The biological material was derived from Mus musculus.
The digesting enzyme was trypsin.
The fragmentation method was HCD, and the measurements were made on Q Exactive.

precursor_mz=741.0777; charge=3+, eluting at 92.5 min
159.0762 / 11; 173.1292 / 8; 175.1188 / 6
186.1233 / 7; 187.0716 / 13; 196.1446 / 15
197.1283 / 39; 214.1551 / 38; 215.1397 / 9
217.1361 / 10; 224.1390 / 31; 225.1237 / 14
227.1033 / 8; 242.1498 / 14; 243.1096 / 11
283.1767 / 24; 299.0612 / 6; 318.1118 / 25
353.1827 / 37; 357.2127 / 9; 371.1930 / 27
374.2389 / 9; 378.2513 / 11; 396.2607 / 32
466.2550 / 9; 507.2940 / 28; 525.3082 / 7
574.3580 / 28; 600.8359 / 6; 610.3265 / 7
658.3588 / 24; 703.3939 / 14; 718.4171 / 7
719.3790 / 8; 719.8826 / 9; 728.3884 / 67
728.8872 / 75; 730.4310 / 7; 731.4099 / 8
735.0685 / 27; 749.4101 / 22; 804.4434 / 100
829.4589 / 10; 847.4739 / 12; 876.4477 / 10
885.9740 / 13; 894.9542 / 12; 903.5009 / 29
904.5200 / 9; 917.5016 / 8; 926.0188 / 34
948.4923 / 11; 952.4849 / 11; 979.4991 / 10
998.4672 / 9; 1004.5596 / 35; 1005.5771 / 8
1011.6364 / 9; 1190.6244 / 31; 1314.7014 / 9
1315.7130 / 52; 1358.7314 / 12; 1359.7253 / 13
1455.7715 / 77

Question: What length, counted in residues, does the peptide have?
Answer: Residue count: 21.

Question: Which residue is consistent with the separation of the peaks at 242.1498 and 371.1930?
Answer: The residue matching the gap of 129.0432 is glutamate (E), residue mass 129.0426.

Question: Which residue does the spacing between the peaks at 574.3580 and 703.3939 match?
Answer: Here the gap is 129.0359, a match for glutamate (E) with its residue mass of 129.0426.

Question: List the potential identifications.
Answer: QLEPGKLPPAGETVTESLNLK
Estimated confidence: 0.99

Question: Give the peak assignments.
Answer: int(GE-CO) 159.0762; int(GK) 186.1233; int(GE) 187.0716; a2 214.1551; b2-H2O 224.1390; b2-NH3 225.1237; int(EP) 227.1033; b2 242.1498; int(PGK) 283.1767; b3-H2O 353.1827; y3-NH3 357.2127; b3 371.1930; y3 374.2389; int(PGKL) 396.2607; b10-H2O^2+ 507.2940; y5 574.3580; y6 703.3939; y14-H2O^2+ 719.3790; y14-NH3^2+ 719.8826; y14^2+ 728.3884; y14^2+ isotope 728.8872; p-H2O^3+ 735.0685; b7-NH3 749.4101; y7 804.4434; y8 903.5009; y18-NH3^2+ 917.5016; y18^2+ 926.0188; y9 1004.5596; y11 1190.6244; y13 1358.7314; y13 isotope 1359.7253; y14 1455.7715

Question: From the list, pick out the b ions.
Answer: b2 and b3.

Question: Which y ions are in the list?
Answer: y3, y5, y6, y7, y8, y9, y11, y13, y14 and y18.

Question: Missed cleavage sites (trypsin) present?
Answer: Number missed: 1, directly after K6.

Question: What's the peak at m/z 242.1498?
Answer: The annotation at m/z 242.1498 is b2, which stands for the first 2 residues (QL), charge 1+.